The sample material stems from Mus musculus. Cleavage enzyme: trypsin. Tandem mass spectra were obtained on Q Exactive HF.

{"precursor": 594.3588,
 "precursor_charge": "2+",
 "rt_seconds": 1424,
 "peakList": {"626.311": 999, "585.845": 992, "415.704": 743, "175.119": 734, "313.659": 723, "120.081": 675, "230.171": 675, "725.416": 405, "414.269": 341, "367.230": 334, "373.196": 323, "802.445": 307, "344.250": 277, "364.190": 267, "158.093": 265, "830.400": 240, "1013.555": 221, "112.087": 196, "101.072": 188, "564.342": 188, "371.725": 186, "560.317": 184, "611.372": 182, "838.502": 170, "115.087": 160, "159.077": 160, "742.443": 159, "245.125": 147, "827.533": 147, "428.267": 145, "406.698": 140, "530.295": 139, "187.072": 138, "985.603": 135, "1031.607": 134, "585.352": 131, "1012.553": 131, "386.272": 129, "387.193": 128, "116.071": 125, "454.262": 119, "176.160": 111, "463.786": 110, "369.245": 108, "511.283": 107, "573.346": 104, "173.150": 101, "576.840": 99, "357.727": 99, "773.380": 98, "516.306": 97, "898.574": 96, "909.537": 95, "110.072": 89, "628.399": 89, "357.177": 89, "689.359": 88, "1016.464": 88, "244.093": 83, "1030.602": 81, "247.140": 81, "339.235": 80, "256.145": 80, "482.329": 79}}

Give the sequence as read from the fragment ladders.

Neutral mass 1186.703 Da (precursor m/z 594.3588, 2+).

Starting from water plus a proton (19.018), the y series reads from the C-terminus:
y1 175.119: +156.101 = R
y? 560.317: +385.198 = an open gap
y? 689.359: +129.042 = E
y? 802.445: +113.086 = L/I
Interval from the last y ion to the full peptide (MH+): 385.27 = R with the terminal +229.16

The b ions, taken from the N-terminus, build up from a proton (1.007):
b1 386.272: +385.265 = R with the terminal +229.16
b3 628.399: +242.127 = tentatively E + L/I, order unknown
b4 742.443: +114.044 = N

From b 742.443, y 175.119 and the neutral mass: 271.16 = an open gap

Result: (tmt)-RLEN{271.16}R, incomplete where a mass is shown. L stands for leucine or isoleucine, which have the same mass.

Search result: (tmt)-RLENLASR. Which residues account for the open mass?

- LAS: calculated 271.153, observed 271.16
The whole peptide comes to 1186.699 Da, against 1186.703 measured.

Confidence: 0.99
Identified fragments:
* 585.845 = p-NH3++
* 175.119 = y1
* 230.171 = cleaved tag
* 725.416 = b4-NH3
* 802.445 = y7
* 158.093 = y1-NH3
* 112.087 = imm R-NH3
* 371.725 = b4++
* 560.317 = y5
* 611.372 = b3-NH3
* 838.502 = b5-NH3
* 742.443 = b4
* 245.125 = y2-NH3
* 428.267 = b5++
* 585.352 = p-H2O++
* 386.272 = b1
* 463.786 = b6++
* 909.537 = b6-NH3
* 628.399 = b3
* 357.177 = int(LEN)
* 689.359 = y6
* 482.329 = b2-NH3